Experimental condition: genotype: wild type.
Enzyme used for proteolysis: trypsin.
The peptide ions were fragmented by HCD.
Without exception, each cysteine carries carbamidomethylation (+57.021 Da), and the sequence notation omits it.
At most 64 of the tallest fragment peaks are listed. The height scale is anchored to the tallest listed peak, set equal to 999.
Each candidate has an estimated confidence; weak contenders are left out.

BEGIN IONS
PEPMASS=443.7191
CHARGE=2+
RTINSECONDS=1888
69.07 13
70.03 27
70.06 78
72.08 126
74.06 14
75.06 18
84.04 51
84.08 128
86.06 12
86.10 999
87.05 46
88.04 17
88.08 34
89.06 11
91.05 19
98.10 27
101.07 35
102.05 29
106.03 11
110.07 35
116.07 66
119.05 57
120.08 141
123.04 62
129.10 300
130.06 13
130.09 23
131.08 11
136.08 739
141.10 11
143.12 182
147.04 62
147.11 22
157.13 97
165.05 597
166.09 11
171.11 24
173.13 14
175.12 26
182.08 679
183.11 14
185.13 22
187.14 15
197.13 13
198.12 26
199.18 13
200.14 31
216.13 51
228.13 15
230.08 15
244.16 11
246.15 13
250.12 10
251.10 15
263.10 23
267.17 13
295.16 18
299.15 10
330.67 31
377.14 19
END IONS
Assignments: 182.08 is y1 | 295.16 is y2 | 216.13 is b2 | 198.12 is b2-H2O | 200.14 is int. NL-CO | 228.13 is int. NL | 230.08 is int. DN | 263.10 is int. FD | 377.14 is int. FDN | 84.08 is immonium K-NH3 | 86.10 is immonium L/I | 87.05 is immonium N | 88.04 is immonium D | 120.08 is immonium F | 136.08 is immonium Y
Best candidate: SKFDNLY [likely]
Neutral mass: 885.424 Da